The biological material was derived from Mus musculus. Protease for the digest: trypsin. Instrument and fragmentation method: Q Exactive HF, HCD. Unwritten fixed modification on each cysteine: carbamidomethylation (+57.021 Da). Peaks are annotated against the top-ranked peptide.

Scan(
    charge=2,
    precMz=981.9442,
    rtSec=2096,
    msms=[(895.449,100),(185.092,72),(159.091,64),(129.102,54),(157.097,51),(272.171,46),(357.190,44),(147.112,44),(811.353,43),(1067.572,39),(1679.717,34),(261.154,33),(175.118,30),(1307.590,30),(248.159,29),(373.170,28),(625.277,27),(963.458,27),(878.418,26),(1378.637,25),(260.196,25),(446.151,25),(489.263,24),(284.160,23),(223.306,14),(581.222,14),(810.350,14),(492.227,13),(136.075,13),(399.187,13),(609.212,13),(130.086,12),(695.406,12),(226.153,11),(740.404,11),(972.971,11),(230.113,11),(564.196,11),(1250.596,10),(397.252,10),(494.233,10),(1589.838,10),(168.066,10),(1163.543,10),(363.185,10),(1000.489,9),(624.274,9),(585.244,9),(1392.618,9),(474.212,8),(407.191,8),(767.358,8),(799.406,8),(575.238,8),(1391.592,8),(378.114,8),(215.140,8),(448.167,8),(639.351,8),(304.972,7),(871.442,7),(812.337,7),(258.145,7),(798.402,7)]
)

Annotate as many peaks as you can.
y(1) 147.112, y(2) 260.196, y(3) 397.252, y(5) 639.351, y(6) 740.404, y(7) 871.442, y(8) 1000.489, y(9) 1163.543, y(10) 1250.596, y(11) 1307.590, y(12) 1378.637, y(15) 1679.717, b(2) 185.092, b(3) 284.160, b(4) 399.187, b(6) 585.244, y(1)-H2O 129.102, y(1)-NH3 130.086, a(2) 157.097, Y immonium 136.075

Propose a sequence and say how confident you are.
SPVN(deam)GEAGSYEMTNQHIK
Conf.: near certain

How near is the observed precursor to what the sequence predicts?
The error is -2.6 ppm relative to the theoretical m/z of 981.9467.